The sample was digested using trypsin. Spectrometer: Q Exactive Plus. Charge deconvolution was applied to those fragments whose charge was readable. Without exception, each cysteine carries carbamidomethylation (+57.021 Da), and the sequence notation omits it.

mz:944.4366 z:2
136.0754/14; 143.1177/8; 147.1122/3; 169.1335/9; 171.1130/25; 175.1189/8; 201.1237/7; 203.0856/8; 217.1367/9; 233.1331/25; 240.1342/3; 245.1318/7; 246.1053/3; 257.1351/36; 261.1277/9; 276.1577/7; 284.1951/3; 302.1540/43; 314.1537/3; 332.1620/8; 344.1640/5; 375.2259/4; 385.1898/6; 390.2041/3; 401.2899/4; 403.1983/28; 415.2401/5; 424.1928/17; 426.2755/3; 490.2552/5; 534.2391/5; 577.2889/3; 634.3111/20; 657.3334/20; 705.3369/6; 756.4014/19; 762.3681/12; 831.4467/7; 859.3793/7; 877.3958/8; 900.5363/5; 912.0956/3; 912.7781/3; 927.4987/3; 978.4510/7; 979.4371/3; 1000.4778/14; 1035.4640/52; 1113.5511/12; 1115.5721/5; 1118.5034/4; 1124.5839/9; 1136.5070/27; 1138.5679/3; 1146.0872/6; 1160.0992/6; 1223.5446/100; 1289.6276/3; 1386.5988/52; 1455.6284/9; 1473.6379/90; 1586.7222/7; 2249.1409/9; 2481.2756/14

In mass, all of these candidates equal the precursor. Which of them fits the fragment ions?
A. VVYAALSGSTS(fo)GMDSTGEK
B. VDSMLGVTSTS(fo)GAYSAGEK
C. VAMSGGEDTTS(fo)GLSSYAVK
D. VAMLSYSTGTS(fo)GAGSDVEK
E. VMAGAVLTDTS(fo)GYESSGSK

Which one? D, VAMLSYSTGTS(fo)GAGSDVEK. Matches (b and y ions) = 3 for A, 3 for B, 5 for C, 20 for D and 3 for E.

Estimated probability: 85%
Fragment annotation: 1223.5446 y13 | 1473.6379 y15 | 1035.4640 y11 | 1386.5988 y14 | 302.1540 b3 | 403.1983 int AMLS | 1136.5070 y12 | 171.1130 b2 | 634.3111 y6 | 136.0754 Y immonium | 762.3681 y8 | 217.1367 int ML-CO | 1455.6284 y15-H2O | 203.0856 int AM | 143.1177 a2 | 877.3958 y9 | 332.1620 int MLS | 859.3793 y17^2+ | 1586.7222 y16 | 201.1237 int LS | 978.4510 y10 | 276.1577 y2 | 245.1318 int ML | 705.3369 y7 | 490.2552 y4 | 415.2401 b4 | 375.2259 y3 | 1118.5034 y12-H2O | 577.2889 y5 | 147.1122 y1 | 314.1537 int MLS-H2O | 246.1053 int STG